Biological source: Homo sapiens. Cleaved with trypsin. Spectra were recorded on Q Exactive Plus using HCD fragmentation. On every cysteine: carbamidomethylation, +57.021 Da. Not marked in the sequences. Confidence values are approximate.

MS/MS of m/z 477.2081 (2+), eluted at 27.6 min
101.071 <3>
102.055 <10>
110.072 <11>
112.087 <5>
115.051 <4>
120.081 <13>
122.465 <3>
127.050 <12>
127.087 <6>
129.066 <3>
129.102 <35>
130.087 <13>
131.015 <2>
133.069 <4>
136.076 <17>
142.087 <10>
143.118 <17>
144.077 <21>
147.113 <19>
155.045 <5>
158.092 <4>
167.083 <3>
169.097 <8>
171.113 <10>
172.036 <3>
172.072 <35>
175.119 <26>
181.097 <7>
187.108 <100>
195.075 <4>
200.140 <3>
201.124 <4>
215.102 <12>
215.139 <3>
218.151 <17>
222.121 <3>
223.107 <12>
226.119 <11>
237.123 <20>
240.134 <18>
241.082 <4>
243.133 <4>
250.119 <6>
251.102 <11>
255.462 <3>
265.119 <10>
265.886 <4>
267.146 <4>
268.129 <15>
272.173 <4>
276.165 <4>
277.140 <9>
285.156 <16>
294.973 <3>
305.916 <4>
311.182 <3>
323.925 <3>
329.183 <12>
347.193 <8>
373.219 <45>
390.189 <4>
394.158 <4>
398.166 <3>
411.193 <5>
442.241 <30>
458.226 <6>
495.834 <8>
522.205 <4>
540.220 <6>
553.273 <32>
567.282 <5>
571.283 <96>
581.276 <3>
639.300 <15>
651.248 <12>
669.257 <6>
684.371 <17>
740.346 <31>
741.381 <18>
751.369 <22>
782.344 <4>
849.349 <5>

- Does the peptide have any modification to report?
  Yes. On the peptide: phosphorylation on S5.

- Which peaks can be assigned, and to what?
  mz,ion
175.12,y1
276.17,y2
373.22,y3
540.22,y4
669.26,y5
782.34,y6
172.07,b2
285.16,b3
158.09,y1-NH3
442.24,y4-H3PO4
522.21,y4-H2O
571.28,y5-H3PO4
651.25,y5-H2O
684.37,y6-H3PO4
741.38,y7-H3PO4
155.05,b2-NH3
267.15,b3-H2O
268.13,b3-NH3
144.08,a2
102.06,E immonium
112.09,R-NH3 immonium

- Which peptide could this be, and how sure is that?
  NGLES[Phospho]PTR, very high